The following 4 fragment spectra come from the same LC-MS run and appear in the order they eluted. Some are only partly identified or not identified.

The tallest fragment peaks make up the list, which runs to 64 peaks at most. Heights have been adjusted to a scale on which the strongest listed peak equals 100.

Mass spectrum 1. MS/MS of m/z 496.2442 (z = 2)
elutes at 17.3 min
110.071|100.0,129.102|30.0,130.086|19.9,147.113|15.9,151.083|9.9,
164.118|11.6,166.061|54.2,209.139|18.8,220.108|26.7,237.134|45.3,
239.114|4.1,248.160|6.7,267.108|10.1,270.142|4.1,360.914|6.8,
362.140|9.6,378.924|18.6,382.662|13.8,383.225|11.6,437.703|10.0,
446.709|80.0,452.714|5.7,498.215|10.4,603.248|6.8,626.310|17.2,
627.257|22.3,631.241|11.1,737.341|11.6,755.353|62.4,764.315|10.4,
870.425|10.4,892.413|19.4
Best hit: VHENEITK and a sodium ion in place of a proton (+21.982 Da), position not fixed by the fragments (good, 90%)
Measured neutral mass: 990.474 Da
Fragment ions:
| m/z | ion |
|---|---|
| 147.113 | y1+ |
| 248.160 | y2+ |
| 626.310 | y5+ |
| 755.353 | y6+ |
| 892.413 | y7+ |
| 446.709 | y7++ |
| 237.134 | b2+ |
| 631.241 | b5+ |
| 129.102 | y1-H2O+ |
| 130.086 | y1-NH3+ |
| 737.341 | y6-H2O+ |
| 437.703 | y7-H2O++ |
| 209.139 | a2+ |
| 603.248 | a5+ |
| 239.114 | int HE-CO |
| 267.108 | int HE |
| 110.071 | imm. H |

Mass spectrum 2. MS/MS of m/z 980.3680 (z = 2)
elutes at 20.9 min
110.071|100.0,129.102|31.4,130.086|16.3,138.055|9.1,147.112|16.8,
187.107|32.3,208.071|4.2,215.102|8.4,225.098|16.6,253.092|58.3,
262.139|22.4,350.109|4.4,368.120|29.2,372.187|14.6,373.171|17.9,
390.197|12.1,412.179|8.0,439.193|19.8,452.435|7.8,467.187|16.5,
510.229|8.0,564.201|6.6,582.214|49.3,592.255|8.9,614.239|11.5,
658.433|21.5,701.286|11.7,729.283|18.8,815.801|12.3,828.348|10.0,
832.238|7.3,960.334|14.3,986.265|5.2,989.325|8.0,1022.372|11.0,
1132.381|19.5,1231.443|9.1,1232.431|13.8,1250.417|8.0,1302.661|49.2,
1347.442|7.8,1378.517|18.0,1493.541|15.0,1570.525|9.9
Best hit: DVDHDFVGDAC(cam)DSDQDK plus a sodium ion in place of a proton (+21.982 Da), site not determined (good, 90%)
Measured neutral mass: 1958.721 Da
Fragment ions:
| m/z | ion |
|---|---|
| 147.112 | y1+ |
| 262.139 | y2+ |
| 390.197 | y3+ |
| 614.239 | y5+ |
| 960.334 | y8+ |
| 1132.381 | y10+ |
| 1231.443 | y11+ |
| 1378.517 | y12+ |
| 1493.541 | y13+ |
| 815.801 | y14++ |
| 215.102 | b2+ |
| 467.187 | b4+ |
| 582.214 | b5+ |
| 729.283 | b6+ |
| 828.348 | b7+ |
| 1570.525 | b14+ |
| 129.102 | y1-H2O+ |
| 130.086 | y1-NH3+ |
| 372.187 | y3-H2O+ |
| 373.171 | y3-NH3+ |
| 564.201 | b5-H2O+ |
| 187.107 | a2+ |
| 439.193 | a4+ |
| 701.286 | a6+ |
| 225.098 | int DH-CO |
| 253.092 | int DH |
| 368.120 | int DHD |
| 110.071 | imm. H |

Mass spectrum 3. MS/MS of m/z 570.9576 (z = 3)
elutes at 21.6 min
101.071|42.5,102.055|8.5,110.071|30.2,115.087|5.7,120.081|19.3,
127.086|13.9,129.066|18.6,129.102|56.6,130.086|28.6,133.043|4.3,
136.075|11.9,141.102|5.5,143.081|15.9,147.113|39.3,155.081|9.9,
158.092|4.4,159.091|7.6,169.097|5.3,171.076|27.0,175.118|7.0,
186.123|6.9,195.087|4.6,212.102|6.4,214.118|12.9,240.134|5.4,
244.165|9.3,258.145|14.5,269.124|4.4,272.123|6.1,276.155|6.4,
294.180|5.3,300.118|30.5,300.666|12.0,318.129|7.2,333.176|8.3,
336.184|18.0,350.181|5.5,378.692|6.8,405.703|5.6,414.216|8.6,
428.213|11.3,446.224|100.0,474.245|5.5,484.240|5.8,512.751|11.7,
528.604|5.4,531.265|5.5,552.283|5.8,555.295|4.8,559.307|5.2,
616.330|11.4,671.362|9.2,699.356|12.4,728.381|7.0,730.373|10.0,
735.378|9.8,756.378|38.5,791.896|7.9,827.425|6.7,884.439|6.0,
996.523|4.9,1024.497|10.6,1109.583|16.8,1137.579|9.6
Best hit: GAP(ox)GFRGPAGPNGLP(ox)GEK (fair, 75%)
Measured neutral mass: 1709.851 Da
Fragment ions:
| m/z | ion |
|---|---|
| 147.113 | y1+ |
| 276.155 | y2+ |
| 333.176 | y3+ |
| 446.224 | y4+ |
| 559.307 | y5+ |
| 616.330 | y6+ |
| 730.373 | y7+ |
| 735.378 | y15++ |
| 791.896 | y16++ |
| 129.066 | b2+ |
| 756.378 | b8+ |
| 378.692 | b8++ |
| 414.216 | b9++ |
| 884.439 | b10+ |
| 129.102 | y1-H2O+ |
| 130.086 | y1-NH3+ |
| 258.145 | y2-H2O+ |
| 428.213 | y4-H2O+ |
| 101.071 | a2+ |
| 214.118 | a3+ |
| 728.381 | a8+ |
| 127.086 | int GP-CO |
| 141.102 | int PA-CO |
| 143.081 | int P(ox)G-CO |
| 155.081 | int GP |
| 169.097 | int PA |
| 171.076 | int P(ox)G |
| 212.102 | int PN |
| 269.124 | int GPN |
| 300.118 | int P(ox)GE |
| 474.245 | int P(ox)GFR |
| 531.265 | int P(ox)GFRG |
| 102.055 | imm. E |
| 120.081 | imm. F |

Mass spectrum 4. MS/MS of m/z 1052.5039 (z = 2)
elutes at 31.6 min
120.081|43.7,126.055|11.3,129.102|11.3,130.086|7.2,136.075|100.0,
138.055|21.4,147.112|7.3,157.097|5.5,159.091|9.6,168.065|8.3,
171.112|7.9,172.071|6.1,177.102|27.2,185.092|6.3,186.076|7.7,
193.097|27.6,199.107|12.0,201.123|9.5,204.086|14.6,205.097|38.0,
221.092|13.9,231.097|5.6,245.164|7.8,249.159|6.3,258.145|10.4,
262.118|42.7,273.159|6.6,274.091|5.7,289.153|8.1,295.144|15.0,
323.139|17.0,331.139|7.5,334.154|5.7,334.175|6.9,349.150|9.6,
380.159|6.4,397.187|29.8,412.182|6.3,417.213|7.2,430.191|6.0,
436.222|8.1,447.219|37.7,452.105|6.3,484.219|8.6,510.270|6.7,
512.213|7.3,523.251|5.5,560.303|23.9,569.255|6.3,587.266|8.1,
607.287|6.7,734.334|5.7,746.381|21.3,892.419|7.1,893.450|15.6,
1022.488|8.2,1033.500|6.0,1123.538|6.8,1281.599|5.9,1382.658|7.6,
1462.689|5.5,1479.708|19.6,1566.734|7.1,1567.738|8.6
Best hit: GFGYLSPTGTTEFWLGNEK (firm, 99%)
PTMs: none
Measured neutral mass: 2102.993 Da
Residues whose order the peaks leave open: G1-F2, Y4-L5, G9-T10, G16-E18
Fragment ions:
| m/z | ion |
|---|---|
| 147.112 | y1+ |
| 447.219 | y4+ |
| 560.303 | y5+ |
| 746.381 | y6+ |
| 893.450 | y7+ |
| 1022.488 | y8+ |
| 1123.538 | y9+ |
| 1281.599 | y11+ |
| 1382.658 | y12+ |
| 1479.708 | y13+ |
| 1566.734 | y14+ |
| 205.097 | b2+ |
| 262.118 | b3+ |
| 129.102 | y1-H2O+ |
| 130.086 | y1-NH3+ |
| 258.145 | y2-H2O+ |
| 430.191 | y4-NH3+ |
| 1462.689 | y13-NH3+ |
| 607.287 | b6-H2O+ |
| 177.102 | a2+ |
| 157.097 | int SP-CO |
| 171.112 | int LG |
| 172.071 | int GN |
| 185.092 | int SP |
| 193.097 | int GY-CO |
| 199.107 | int PT |
| 201.123 | int LS |
| 221.092 | int GY |
| 231.097 | int TE |
| 334.154 | int FW |
| 334.175 | int GYL |
| 587.266 | int PTGTTE |
| 120.081 | imm. F |
| 136.075 | imm. Y |
| 159.091 | imm. W |
| 1567.738 | y14+ 13C |

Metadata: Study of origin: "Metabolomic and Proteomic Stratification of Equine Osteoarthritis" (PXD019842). The specimen is from Equus caballus. Cleavage enzyme: trypsin. The spectra were recorded on Q Exactive.